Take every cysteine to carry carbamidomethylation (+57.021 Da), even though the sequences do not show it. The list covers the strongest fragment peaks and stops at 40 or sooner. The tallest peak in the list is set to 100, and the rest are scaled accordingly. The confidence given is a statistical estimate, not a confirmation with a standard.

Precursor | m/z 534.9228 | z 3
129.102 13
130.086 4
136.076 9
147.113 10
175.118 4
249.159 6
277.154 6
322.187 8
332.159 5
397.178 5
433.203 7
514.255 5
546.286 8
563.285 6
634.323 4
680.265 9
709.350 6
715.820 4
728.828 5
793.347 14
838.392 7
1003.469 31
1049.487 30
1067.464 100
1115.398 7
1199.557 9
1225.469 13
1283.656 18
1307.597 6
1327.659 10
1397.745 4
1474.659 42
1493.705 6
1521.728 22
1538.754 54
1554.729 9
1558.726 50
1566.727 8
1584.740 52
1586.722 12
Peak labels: y1 +K = 147.113, y5 = 563.285, y6 +A = 634.323, y11 = 1199.557, y12 +K = 1327.659, b13 2+ = 728.828, y1-H2O = 129.102, y1-NH3 = 130.086, b12-H2O = 1307.597
Match: M(+15.99)QKEITALAPSTMK + a calcium ion in place of two protons (+37.947 Da) (site open) - 40%

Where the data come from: In terms of species, the sample is from Mus musculus. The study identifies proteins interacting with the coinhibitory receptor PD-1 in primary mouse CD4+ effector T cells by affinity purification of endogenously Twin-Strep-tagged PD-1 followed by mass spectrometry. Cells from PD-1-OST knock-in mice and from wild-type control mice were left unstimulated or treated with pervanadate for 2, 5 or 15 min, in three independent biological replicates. Sample conditions: material: CD4+ effector T cells; extract: Strep-Tactin affinity purification of PD-1 complexes. Protein cleavage by trypsin. The mass spectrometer was Orbitrap Fusion Lumos. Peaks come from MaxQuant's processed lists, in which most multiply charged fragments are given as 1+.